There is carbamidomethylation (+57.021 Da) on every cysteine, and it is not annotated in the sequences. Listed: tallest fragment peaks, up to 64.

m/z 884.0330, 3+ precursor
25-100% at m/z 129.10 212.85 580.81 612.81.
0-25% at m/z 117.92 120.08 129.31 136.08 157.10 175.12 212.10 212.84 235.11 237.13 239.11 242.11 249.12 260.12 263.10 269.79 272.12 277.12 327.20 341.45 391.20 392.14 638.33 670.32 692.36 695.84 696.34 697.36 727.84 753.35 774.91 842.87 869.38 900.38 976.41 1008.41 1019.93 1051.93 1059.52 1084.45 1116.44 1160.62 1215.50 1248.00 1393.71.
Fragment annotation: imm F (120.08); a2 (129.10); b2 (157.10); y1 (175.12); b3 (272.12); int DFE (392.14); y10-CH4SO^2 (580.81); y10^2 (612.81); y11-CH4SO^2 (638.33); y11^2 (670.32); y12-CH4SO^2 (695.84); y12-CH4SO^2 iso1 (696.34); y12^2 (727.84); y14^2 (842.87); y15^2 (900.38); y17-CH4SO^2 (976.41); y17^2 (1008.41); y18-CH4SO^2 (1019.93); y18^2 (1051.93); y19-CH4SO^2 (1084.45); y19^2 (1116.44); y10-CH4SO (1160.62)
Best candidate: GVDFESSEDDDDDPFM(ox)NTSSLRR - high
Modified residues: oxidation on M16
Molecular formula: C107H160N30O47S
Theoretical neutral mass: 2649.0773 Da
Precursor mass error: -0.0 ppm
Explained intensity: 56%
Cleavages seen: 11 of 22
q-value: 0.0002
Precursor neutral mass: 2649.077 Da
Stretches of unproven order: G1-V2, S7-E8, P14-R22

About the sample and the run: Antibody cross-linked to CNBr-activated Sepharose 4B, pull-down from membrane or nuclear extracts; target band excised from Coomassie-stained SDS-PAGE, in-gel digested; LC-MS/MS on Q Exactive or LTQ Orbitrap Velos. Digested with trypsin. The technique used to fragment the peptides was HCD.